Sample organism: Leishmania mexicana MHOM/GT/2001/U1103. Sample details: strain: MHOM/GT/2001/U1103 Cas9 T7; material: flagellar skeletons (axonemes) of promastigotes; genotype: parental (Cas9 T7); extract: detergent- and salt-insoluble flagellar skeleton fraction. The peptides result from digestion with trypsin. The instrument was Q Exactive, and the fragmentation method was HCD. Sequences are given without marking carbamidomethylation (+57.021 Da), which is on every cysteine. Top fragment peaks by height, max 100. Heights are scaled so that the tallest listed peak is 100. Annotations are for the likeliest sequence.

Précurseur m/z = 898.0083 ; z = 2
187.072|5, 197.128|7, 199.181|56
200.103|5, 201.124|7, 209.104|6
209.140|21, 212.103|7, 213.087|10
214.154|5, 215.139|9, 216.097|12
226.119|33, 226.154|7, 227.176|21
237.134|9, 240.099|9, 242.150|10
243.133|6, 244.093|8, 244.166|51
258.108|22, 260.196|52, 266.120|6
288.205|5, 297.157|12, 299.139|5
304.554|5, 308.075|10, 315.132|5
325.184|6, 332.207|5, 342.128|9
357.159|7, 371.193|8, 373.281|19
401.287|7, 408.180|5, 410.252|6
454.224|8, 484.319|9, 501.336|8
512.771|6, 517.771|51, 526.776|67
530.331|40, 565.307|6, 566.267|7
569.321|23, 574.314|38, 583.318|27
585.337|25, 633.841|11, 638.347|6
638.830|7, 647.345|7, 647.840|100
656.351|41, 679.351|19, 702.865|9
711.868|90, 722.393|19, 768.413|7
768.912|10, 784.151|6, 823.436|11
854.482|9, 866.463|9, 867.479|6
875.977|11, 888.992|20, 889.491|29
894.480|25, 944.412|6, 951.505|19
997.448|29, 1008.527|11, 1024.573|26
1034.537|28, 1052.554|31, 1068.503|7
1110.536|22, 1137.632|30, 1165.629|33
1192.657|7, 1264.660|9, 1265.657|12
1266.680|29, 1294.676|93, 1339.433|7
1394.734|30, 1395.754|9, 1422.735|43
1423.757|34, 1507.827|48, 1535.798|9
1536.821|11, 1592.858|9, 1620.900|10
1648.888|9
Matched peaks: b12^2 at 647.840, b12 at 1294.676, b13^2 at 711.868, b10^2 at 526.776, a2 at 199.181, y2 at 260.196, b10-18^2 at 517.771, a14 at 1507.827, b13 at 1422.735, b11-18^2 at 574.314, b11 at 1165.629, b10 at 1052.554, a11 at 1137.632, a13 at 1394.734, a12 at 1266.680, precursor-17^2 at 889.491, b10-18 at 1034.537, b11^2 at 583.318, b8 at 894.480, b5 at 585.337, internal EQ at 258.108, b2 at 227.176, precursor-18^2 at 888.992, b9 at 951.505, b6 at 722.393, y3 at 373.281, b7 at 823.436, internal QL at 242.150, b14^2 13C at 768.912, a15 at 1620.900, internal EQ-18 at 240.099, y4-17 at 484.319, internal TI at 215.139, b13-18^2 at 702.865, b15 at 1648.888, b14 at 1535.798, internal IEQ at 371.193, y4 at 501.336, y11-18 at 1192.657, internal TI-18 at 197.128, internal LS at 201.124, b12-18^2 at 638.830, b14^2 at 768.413, internal IE at 243.133, internal QL-28 at 214.154
Possible identities: {"LLSDRHTAGTIEQLLK": "99%"}
Mods: none
Chemical formula: C78H135N23O25
Calculated mass: 1793.9999 Da
Share of listed intensity explained: 64%
Species: Leishmania mexicana
Order not shown by the fragments: S3-R5